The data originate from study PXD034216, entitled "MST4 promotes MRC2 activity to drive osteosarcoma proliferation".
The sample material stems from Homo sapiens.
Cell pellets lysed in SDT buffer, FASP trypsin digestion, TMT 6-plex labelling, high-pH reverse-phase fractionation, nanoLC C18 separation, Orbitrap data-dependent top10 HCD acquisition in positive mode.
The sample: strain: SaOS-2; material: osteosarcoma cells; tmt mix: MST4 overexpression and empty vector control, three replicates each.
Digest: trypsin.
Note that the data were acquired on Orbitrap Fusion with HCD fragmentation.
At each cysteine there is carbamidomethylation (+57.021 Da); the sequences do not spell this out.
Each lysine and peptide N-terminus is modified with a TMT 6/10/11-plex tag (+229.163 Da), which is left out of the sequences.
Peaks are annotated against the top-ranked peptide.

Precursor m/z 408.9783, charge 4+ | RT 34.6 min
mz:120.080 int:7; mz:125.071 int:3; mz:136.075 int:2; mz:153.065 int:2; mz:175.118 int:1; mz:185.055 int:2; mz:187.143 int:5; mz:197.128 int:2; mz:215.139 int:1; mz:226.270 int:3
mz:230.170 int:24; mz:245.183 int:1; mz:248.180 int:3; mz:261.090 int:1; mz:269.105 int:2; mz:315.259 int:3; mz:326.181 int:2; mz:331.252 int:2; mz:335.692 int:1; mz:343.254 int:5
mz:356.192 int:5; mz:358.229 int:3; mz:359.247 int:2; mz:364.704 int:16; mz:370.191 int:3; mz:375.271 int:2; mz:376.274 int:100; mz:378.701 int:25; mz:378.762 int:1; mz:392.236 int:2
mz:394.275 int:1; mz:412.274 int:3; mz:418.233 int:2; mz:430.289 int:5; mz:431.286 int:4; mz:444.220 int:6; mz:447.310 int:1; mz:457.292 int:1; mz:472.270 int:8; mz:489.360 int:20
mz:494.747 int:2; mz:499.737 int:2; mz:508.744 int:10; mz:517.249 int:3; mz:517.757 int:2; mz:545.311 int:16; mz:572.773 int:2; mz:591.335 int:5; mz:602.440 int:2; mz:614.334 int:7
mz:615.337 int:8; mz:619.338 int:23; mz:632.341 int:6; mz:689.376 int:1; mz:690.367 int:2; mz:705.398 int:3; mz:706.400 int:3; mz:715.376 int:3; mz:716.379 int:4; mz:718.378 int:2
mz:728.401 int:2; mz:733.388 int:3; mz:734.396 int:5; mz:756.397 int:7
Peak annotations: 376.274 = y1 +K; 489.360 = y2 +L; 245.183 = y2^2; 358.229 = b1 +Q; 472.270 = b2 +N; 619.338 = b3 +F; 756.397 = b4 +H; 378.701 = b4^2; 444.220 = b5^2 +M; 508.744 = b6^2 +E; 572.773 = b7^2 +Q; 359.247 = y1-17; 370.191 = b4-17^2; 499.737 = b6-18^2; 728.401 = a4; 261.090 = int ME; 269.105 = int HM; 120.080 = imm. F; 230.170 = whole tag
Top candidate: QNFHMEQLK (secure, 99%)
Calculated mass: 1631.8859 Da
Mass error: -1.1 ppm
Bonds covered: 8 of 8
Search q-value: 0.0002
Protein's organism: Homo sapiens
Measured neutral mass: 1631.884 Da